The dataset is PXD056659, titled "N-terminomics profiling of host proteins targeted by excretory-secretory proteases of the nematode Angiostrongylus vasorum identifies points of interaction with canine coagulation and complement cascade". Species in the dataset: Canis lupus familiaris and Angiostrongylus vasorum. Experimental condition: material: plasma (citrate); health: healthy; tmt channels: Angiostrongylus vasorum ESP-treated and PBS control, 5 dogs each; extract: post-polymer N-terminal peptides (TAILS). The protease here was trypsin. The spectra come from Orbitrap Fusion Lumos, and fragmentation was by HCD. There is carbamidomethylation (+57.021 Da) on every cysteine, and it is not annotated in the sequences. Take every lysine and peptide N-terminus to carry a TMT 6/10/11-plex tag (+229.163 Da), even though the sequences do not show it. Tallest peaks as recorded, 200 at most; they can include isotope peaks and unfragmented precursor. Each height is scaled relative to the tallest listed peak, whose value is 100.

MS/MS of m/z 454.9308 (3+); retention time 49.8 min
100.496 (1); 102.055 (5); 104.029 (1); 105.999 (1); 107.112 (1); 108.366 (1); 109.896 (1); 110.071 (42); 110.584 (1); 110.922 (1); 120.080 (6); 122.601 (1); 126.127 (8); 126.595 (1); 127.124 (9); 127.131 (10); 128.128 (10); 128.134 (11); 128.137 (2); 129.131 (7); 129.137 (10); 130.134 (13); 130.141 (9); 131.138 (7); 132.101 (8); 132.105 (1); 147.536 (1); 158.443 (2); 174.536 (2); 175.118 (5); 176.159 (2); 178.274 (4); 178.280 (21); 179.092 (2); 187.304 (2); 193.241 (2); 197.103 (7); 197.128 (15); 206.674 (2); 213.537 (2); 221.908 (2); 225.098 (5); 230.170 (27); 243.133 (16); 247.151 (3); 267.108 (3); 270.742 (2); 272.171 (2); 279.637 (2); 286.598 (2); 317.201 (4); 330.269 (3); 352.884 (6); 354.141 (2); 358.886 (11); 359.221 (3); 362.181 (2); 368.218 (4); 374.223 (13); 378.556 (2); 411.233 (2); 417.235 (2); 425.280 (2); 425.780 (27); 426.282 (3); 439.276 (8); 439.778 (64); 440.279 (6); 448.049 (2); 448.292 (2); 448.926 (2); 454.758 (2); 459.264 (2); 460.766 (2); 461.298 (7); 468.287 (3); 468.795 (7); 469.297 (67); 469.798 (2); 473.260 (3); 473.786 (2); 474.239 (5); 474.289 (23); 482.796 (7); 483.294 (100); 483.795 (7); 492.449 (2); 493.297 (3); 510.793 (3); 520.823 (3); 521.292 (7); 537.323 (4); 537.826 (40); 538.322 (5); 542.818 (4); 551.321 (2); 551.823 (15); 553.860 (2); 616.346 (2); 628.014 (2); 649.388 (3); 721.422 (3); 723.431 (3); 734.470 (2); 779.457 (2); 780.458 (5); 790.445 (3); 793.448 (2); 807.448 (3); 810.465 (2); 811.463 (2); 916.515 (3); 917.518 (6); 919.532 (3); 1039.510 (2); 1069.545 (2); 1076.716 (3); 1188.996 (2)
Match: SGFKSHEL
Estimated confidence: 0.99
Also possible: none
Modified residues: only the fixed ones | Molecular formula: C56[13C]8H101N13[15N]2O17 | Monoisotopic mass: 1361.7709 Da | Backbone bonds with an ion: 7 of 7 | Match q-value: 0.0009 | Cleavage: one end was not made by the enzyme | Order taken from the database: none
Assignments:
102.06,immonium E
110.07,immonium H
120.08,immonium F
126.13,reporter
127.12,reporter
127.13,reporter
128.13,reporter
128.13,reporter
128.14,reporter
129.13,reporter
129.14,reporter
130.13,reporter
130.14,reporter
131.14,reporter
132.10,y1
197.10,int SH-CO
225.10,int SH
230.17,tag ion
243.13,y2-H2O
267.11,int HE
317.20,b1
354.14,int SHE
374.22,b2
439.78,b4²⁺
440.28,b4²⁺+i
448.93,p-H2O³⁺
474.29,b5-H2O²⁺
483.29,b5²⁺
483.80,b5²⁺+i
493.30,a3
521.29,b3
542.82,b6-H2O²⁺
551.82,b6²⁺
616.35,b7²⁺
649.39,int GFKS